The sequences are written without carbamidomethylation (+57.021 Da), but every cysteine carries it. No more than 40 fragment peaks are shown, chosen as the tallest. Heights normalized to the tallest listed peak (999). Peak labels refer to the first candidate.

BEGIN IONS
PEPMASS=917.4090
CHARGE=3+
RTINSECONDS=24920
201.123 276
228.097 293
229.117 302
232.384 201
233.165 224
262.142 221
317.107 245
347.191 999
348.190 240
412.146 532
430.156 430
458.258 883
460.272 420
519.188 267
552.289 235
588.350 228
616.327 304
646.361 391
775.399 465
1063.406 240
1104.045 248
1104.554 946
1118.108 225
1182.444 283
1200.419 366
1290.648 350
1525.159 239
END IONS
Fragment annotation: 347.191 y3 +AEK, 460.272 y4 +I, 646.361 y5 +W, 775.399 y6 +E, 1290.648 y11, 519.188 b4, 1200.419 b9, 348.190 int FLS
Match: NEQM[Oxidation]MEEYEFLSSDLLEWIAEK
ID confidence: 0.85
Close rivals: something else [0.15]
Modifications: oxidation on M4
Calculated monoisotopic mass: 2749.2139 Da
Share of listed intensity explained: 35%
Cleavages seen: 7 of 21
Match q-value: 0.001
Observed mass: 2749.205 Da
Order taken from the database: N1-M4, M5-E9, F10-L11, S12-L16, A20-K22

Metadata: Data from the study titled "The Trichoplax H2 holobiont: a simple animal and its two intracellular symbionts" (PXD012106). This sample is of Trichoplax sp. H2 origin. Metaproteomics of whole Trichoplax H2 animals hosting two intracellular bacterial symbionts. Pooled samples of 10 or 30 individuals were analysed to characterise symbiont physiology. No experimental contrast between conditions is designed. Experimental condition: material: whole animals. The enzyme used for digestion was trypsin. Fragmentation was carried out by HCD, with Q Exactive as the instrument.